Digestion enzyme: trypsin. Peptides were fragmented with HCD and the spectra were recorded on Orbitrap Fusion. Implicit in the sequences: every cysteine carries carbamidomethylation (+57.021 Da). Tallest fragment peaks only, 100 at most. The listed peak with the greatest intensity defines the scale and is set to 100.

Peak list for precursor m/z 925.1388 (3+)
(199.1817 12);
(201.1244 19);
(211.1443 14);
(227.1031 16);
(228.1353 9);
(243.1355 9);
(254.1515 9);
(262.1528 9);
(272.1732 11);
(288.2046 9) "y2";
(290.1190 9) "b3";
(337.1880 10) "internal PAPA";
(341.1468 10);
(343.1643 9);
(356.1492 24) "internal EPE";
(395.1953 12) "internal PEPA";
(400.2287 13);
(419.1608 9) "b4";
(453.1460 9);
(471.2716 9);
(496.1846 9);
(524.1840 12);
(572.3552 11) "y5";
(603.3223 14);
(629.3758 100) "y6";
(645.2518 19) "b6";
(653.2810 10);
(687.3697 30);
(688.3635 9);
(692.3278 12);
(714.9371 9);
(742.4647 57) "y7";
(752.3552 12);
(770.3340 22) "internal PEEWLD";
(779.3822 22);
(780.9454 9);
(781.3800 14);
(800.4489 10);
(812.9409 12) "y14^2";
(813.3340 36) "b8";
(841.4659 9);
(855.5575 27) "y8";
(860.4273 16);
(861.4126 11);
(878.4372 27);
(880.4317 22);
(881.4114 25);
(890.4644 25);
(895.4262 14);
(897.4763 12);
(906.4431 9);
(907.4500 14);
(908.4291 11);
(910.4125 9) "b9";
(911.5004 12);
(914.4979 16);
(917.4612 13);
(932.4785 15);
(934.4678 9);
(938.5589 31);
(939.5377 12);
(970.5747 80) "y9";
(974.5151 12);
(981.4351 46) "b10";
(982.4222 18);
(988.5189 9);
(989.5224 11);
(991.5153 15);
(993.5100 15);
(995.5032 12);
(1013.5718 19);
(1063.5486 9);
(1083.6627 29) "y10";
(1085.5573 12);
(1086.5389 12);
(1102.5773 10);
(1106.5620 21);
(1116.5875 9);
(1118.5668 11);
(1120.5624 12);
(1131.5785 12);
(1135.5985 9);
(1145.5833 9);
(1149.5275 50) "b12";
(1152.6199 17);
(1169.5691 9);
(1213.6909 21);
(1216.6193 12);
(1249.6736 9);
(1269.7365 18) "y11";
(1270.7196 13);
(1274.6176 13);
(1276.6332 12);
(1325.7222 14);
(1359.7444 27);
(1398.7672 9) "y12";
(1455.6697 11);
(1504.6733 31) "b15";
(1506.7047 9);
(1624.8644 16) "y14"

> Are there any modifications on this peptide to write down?
Yes, this peptide carries oxidation on M3.

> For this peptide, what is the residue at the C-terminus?
R, that is, arginine.

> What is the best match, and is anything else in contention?
AAM(+15.99)EPEPAPAPAPEEWLDILGNGLLR - 99%

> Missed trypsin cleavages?
Zero missed sites.

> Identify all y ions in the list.
y2, y5, y6, y7, y8, y9, y10, y11, y12 and y14.